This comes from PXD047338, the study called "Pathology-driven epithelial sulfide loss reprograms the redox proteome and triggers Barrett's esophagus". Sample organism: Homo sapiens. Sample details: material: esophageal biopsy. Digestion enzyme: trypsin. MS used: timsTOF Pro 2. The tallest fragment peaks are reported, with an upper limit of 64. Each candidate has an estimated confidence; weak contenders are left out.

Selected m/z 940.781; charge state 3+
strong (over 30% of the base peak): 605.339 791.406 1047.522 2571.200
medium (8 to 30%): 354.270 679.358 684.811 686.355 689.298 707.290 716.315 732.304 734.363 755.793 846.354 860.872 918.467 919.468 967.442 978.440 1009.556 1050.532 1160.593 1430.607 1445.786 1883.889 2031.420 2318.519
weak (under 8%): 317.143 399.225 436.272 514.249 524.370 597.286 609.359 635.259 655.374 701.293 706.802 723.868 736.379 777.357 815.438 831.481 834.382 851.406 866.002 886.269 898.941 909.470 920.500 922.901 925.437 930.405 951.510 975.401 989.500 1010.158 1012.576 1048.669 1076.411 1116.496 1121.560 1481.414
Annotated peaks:
605.34  y5
791.41  y7
919.47  y8
1047.52  y10
1160.59  y11
732.30  b6
846.35  b7
975.40  b8
686.36  y13-NH3^2
399.23  internal DLGL
Suggested sequence: TEPM(ox)AWNETADLGLDIGAQGEPLGYR
ID confidence: fairly confident, 90%
Runners-up: none in contention
Modified residues: oxidation on M4
Chemical formula: C122H186N32O43S
Calculated mass: 2819.3072 Da
Share of listed intensity explained: 37%
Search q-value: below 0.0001
From protein: Catenin beta-1 (CTNNB1, P35222)
Species: Homo sapiens
Order not shown by the fragments: T1-W6, T9-D15, G17-A18, G20-E21, P22-R26